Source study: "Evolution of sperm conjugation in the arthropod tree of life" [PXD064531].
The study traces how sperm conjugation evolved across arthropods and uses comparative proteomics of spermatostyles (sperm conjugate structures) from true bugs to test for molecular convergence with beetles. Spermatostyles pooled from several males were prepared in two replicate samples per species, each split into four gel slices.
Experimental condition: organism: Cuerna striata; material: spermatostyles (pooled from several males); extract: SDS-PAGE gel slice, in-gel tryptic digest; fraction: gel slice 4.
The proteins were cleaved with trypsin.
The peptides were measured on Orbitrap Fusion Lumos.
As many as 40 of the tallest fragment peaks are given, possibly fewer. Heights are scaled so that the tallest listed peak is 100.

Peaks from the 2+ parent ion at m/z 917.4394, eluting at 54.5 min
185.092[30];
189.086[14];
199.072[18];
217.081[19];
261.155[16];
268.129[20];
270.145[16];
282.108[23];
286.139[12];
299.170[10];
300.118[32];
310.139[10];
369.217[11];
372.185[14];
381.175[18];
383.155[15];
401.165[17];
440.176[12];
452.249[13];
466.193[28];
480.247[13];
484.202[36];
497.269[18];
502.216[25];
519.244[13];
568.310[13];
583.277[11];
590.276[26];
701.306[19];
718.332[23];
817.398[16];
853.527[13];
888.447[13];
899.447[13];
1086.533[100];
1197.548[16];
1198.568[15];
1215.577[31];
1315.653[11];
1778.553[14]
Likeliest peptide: DTTTTVEPTAVQAEENK
Match confidence: 0.99
Mods: none
Elemental formula: C75H124N20O33
Error: +0.2 ppm
Intensity explained: 61%
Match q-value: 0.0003
Fragment ions:
185.092[30] [?];
189.086[14] [a2];
199.072[18] [b2-H2O];
217.081[19] [b2];
261.155[16] [y2];
268.129[20] [?];
270.145[16] [int(PTA)];
282.108[23] [?];
286.139[12] [?];
299.170[10] [int(AVQ)];
300.118[32] [b3-H2O];
310.139[10] [?];
369.217[11] [?];
372.185[14] [y3-H2O];
381.175[18] [?];
383.155[15] [?];
401.165[17] [b4-H2O];
440.176[12] [?];
452.249[13] [?];
466.193[28] [?];
480.247[13] [?];
484.202[36] [?];
497.269[18] [int(PTAVQ)];
502.216[25] [b5-H2O];
519.244[13] [y4];
568.310[13] [int(PTAVQA)];
583.277[11] [?];
590.276[26] [y5];
701.306[19] [y6-NH3];
718.332[23] [y6];
817.398[16] [y7];
853.527[13] [?];
888.447[13] [y8];
899.447[13] [?];
1086.533[100] [y10];
1197.548[16] [?];
1198.568[15] [y11-NH3];
1215.577[31] [y11];
1315.653[11] [b13];
1778.553[14] [?]